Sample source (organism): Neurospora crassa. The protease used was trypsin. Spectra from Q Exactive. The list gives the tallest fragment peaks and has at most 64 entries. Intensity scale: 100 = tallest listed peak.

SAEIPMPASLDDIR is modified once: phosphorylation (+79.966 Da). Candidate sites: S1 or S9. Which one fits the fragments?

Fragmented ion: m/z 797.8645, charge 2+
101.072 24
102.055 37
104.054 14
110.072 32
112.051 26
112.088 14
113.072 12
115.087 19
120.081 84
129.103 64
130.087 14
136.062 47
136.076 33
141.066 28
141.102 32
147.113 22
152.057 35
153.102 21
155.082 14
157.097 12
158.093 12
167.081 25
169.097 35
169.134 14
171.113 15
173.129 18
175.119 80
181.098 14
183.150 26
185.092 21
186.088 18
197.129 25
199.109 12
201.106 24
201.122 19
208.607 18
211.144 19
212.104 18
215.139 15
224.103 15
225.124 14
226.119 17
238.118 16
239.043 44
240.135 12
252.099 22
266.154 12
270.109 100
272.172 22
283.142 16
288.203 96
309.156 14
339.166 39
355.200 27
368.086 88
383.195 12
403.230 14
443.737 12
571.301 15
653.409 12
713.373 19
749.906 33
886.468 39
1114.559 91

The site is S1, and the peptide is written S[+79.9663]AEIPMPASLDDIR. Ion evidence (b2 at 239.043, b3 at 368.086 and y10 at 1114.559) fits S1, not S9.

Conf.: very high
Fragment ions: imm E = 102.055, imm M = 104.054, imm R-NH3 = 112.088, b2-H3PO4 = 141.066, y1-NH3 = 158.093, y1 = 175.119, b2 = 239.043, b3-H3PO4 = 270.109, y2 = 288.203, b3 = 368.086, b4-H3PO4 = 383.195, y3 = 403.230, y8++ = 443.737, y8 = 886.468, y10 = 1114.559